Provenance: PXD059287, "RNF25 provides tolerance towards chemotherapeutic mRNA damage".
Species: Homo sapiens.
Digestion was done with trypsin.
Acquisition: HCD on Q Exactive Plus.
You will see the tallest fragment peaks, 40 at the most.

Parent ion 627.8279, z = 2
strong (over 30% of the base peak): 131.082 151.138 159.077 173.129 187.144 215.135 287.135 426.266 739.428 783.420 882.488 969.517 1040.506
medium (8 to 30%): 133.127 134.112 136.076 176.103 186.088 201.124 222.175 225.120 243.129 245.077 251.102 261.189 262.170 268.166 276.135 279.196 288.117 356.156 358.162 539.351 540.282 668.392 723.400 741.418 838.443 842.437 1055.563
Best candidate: TGEEVGFVVDAK[Label:2H(4)] (0.65)
Precursor neutral mass: 1253.641 Da
Ions assigned: b2 (159.077), y1 (151.138), a2 (131.082), y7 (739.428), y1-18 (133.127), EEV internal (358.162), y10-17^2 (540.282), y1-17 (134.112), b3 (288.117), y2 (222.175)